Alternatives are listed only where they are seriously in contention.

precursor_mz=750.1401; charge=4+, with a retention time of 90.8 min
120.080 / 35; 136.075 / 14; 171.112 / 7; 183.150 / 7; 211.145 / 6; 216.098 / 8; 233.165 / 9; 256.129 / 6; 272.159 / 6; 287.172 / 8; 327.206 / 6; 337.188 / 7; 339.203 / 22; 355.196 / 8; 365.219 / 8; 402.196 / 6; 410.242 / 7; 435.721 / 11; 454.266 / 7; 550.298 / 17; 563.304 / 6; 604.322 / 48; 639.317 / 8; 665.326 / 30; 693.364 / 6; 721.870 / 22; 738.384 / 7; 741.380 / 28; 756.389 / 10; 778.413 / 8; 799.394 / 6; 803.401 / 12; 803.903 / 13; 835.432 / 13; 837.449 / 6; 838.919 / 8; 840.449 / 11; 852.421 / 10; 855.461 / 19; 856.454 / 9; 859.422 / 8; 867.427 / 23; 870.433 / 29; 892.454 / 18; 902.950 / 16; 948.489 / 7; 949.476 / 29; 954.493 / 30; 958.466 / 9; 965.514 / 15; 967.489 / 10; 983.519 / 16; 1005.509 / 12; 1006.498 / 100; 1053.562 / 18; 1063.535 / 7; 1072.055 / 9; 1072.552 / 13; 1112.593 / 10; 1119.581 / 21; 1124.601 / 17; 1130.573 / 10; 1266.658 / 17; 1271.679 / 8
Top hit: SAGVSPASVVPLQAGAYGNFAVNVHPNFAR, probability 99%
Molecular formula: C135H205N39O39 | Bond coverage: 17 of 29 | Species: Toxoplasma gondii | Measured neutral mass: 2996.531 Da
Interpreted peaks:
120.080 immonium F
136.075 immonium Y
171.112 internal-AV
183.150 internal-PL-CO
211.145 internal-PL
216.098 b3
256.129 internal-SPA
339.203 internal-PLQ
355.196 internal-VSPA
402.196 b5
410.242 internal-PLQA
454.266 internal-PASVV
604.322 y5
639.317 b8-H2O
693.364 y12^2
721.870 y13^2
738.384 b9-H2O
741.380 y6
756.389 b9
803.401 y14^2
803.903 y14^2+i
837.449 b10-H2O
838.919 y15^2
840.449 y7
855.461 b10
867.427 y16^2
902.950 y17^2
954.493 y8
958.466 y18-NH3^2
1053.562 y9
1063.535 y20-NH3^2
1072.055 y20^2
1072.552 y20^2+i
1124.601 y10
1271.679 y11

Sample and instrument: Source species: Toxoplasma gondii ME49. Proteolysis was carried out with trypsin. The instrument was Orbitrap Eclipse.